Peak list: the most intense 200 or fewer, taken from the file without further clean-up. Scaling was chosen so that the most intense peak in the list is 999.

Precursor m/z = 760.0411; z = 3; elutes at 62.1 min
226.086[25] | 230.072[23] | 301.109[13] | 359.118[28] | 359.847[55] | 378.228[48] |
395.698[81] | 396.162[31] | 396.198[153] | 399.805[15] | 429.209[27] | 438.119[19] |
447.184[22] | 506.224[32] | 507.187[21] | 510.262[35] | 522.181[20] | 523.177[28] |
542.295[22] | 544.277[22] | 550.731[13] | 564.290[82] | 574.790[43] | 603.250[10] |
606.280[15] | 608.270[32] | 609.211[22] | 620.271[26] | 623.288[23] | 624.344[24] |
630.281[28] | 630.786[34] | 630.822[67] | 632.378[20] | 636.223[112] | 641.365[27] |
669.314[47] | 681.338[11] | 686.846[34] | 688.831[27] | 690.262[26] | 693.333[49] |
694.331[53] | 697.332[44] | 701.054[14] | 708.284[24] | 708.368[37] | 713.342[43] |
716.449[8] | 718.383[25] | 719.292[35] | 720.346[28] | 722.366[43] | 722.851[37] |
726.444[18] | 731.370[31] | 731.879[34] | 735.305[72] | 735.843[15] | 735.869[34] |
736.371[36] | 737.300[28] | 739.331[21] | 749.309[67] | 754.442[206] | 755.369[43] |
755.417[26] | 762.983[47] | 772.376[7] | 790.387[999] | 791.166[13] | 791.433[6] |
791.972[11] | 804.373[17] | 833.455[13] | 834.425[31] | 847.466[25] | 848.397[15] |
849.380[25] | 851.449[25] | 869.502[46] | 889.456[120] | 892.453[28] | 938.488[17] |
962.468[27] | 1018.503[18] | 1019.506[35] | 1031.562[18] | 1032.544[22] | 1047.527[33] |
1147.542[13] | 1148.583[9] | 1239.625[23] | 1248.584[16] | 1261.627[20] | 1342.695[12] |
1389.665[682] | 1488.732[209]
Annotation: 790.387 = y6+, 1389.665 = b12+, 1488.732 = b13+, 754.442 = b7+, 889.456 = y7+, 564.290 = y4+, 395.698 = y6++, 630.822 = b11++, 693.333 = y5+, 736.371 = b13-NH3++, 735.869 = b13-H2O++, 506.224 = internal INYD, 359.118 = internal DNE, 429.209 = b4+, 641.365 = b6+, 851.449 = b8-NH3+, 624.344 = b6-NH3+, 542.295 = b5+, 507.187 = internal NYDN, 522.181 = internal YDNE, 1018.503 = y8+, 1031.562 = b9+, 301.109 = b3+, 772.376 = y6-H2O+
Suggested sequence: NADKLVINYDNEVPEFNQR
Certainty: 99%
Modified residues: none; Error: -0.5 ppm; Matched intensity: 56%; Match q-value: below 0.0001; Precursor neutral mass: 2277.101 Da

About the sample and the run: Biological source: Flavobacterium johnsoniae. Sample details: medium: CYE medium. Proteolysis: trypsin. Instrument: timsTOF Pro.